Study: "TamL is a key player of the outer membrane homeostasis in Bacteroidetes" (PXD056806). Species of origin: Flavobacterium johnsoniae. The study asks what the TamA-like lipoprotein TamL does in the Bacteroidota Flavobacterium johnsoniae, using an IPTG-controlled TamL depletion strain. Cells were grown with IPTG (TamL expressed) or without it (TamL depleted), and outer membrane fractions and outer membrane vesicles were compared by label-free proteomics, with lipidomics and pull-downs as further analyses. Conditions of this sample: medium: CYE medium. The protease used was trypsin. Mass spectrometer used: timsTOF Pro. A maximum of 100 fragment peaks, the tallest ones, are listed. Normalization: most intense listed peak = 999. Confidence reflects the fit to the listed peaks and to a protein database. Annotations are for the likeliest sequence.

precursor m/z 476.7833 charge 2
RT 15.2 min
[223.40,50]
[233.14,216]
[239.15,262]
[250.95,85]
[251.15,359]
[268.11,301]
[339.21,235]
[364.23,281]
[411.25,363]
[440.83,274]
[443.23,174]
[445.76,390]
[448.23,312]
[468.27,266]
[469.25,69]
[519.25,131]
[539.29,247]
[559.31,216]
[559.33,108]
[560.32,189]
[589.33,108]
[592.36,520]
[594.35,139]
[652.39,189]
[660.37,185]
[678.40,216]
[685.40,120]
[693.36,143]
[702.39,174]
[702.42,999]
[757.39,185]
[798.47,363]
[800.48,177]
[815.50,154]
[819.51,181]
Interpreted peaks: 589.33 -> y5, 702.42 -> y6 +L, 815.50 -> y7 +L, 251.15 -> b2 +HL, 364.23 -> b3 +L, 678.40 -> b6 +LNS, 798.47 -> y7-NH3, 233.14 -> b2-H2O, 660.37 -> b6-H2O, 468.27 -> precursor-NH3++, 443.23 -> internal LNSQ
Putative peptide: HLLLNSQK
Assignment confidence: 0.95
Mods: none
Chemical formula: C42H73N13O12
Calculated mass: 951.5502 Da
Precursor mass error: +2.0 ppm
Residues whose order the peaks leave open: L4-S6, Q7-K8